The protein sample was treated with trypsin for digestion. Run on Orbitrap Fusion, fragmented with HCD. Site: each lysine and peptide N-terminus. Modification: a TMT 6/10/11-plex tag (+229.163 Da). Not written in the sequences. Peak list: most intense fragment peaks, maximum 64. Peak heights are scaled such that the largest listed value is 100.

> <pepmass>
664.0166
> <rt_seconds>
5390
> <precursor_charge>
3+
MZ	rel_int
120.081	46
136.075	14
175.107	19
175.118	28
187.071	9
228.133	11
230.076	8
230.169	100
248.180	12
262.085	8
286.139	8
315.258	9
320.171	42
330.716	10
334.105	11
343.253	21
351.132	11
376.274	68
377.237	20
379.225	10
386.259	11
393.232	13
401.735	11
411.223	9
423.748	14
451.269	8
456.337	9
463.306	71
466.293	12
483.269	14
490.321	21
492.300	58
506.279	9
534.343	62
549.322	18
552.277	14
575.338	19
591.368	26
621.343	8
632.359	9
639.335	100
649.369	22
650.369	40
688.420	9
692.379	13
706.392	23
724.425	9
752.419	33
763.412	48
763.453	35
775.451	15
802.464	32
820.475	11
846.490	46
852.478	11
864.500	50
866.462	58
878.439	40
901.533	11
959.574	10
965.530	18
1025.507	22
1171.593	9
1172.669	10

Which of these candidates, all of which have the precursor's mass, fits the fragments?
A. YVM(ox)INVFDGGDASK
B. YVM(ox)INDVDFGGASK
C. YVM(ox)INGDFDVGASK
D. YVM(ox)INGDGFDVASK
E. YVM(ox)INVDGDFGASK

It is A, YVM(ox)INVFDGGDASK.

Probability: 0.99
Peak labels:
whole tag 230.17
b3 639.34
y2 463.31
y1 376.27
y3 534.34
b2 492.30
b5 866.46
y6 763.41
F immonium 120.08
y7 878.44
b4 752.42
b5-CH4SO 802.46
y5 706.39
y4 649.37
y8 1025.51
b3-CH4SO 575.34
b6 965.53
Y immonium 136.08
b1 393.23
internal-IN 228.13
b6-CH4SO 901.53
b4-CH4SO 688.42
internal-DA 187.07
a4 724.43
internal-DGG 230.08